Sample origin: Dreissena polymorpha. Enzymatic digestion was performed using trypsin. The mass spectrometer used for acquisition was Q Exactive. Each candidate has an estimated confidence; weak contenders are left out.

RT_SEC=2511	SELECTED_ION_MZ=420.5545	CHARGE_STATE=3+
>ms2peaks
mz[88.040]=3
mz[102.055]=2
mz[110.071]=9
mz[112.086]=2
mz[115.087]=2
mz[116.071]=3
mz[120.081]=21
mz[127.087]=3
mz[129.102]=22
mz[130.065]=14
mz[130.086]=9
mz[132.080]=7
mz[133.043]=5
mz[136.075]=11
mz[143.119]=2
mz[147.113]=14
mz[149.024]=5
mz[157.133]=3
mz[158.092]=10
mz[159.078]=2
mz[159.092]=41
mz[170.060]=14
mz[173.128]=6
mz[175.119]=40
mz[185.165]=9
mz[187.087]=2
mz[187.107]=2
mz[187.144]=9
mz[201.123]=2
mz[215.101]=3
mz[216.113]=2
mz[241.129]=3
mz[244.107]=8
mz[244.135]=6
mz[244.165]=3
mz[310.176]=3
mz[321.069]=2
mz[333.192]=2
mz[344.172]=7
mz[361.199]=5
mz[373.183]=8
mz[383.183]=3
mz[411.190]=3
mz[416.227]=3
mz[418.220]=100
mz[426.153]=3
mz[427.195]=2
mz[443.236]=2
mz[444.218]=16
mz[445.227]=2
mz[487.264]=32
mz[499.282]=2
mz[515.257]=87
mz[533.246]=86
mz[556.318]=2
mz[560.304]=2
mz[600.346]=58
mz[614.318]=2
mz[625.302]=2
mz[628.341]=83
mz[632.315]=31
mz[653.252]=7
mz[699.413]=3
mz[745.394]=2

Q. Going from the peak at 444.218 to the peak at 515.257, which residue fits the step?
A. Gap of 71.039 observed, consistent with residue mass 71.037 for alanine (A).

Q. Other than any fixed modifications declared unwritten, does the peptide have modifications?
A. No, none.

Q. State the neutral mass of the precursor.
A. Multiplying (m/z − 1.00728) by 3 gives a neutral mass of 1258.642 Da.

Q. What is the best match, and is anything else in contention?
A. TRDAALVDGWR
Estimated confidence: 99%

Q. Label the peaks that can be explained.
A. 175.119: y1; 361.199: y2; 418.220: y3; 533.246: y4; 632.315: y5; 745.394: y6; 373.183: b3; 444.218: b4; 515.257: b5; 628.341: b6; 158.092: y1-NH3; 344.172: y2-NH3; 241.129: b2-NH3; 427.195: b4-NH3; 416.227: a4; 487.264: a5; 600.346: a6; 187.107: internal VD-CO; 215.101: internal VD; 216.113: internal GW-CO; 244.107: internal GW; 88.040: immonium D; 112.086: immonium R-NH3; 159.092: immonium W